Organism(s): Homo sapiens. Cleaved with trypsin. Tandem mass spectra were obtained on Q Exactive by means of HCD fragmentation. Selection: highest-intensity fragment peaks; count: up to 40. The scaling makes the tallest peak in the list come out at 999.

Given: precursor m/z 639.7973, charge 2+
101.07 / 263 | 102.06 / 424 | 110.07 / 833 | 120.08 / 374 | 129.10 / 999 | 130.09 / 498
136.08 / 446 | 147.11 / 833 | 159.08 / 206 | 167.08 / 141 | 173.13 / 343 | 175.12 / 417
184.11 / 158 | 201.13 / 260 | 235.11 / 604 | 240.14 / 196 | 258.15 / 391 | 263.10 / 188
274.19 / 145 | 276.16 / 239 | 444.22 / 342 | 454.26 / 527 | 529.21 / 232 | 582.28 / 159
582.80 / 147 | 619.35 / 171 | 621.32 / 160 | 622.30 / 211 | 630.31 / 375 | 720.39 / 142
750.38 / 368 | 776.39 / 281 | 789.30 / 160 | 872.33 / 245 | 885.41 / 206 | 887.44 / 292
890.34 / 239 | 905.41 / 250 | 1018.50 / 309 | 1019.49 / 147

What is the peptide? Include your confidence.
- DFEHMETIEK, near certain

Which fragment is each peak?
102.06 = Imm-E | 110.07 = Imm-H | 120.08 = Imm-F | 129.10 = y1-18 | 130.09 = y1-17 | 147.11 = y1 | 235.11 = a2 | 258.15 = y2-18 | 263.10 = b2 | 276.16 = y2 | 444.22 = y7^2+ | 529.21 = b4 | 582.28 = y9^2+ | 750.38 = y6 | 789.30 = b6 | 872.33 = b7-18 | 887.44 = y7 | 890.34 = b7

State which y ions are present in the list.
y1, y2, y6, y7 and y9.

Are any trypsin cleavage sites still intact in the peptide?
None.

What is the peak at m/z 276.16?
The peak at m/z 276.16 is y2: the last 2 residues (EK), charge 1+.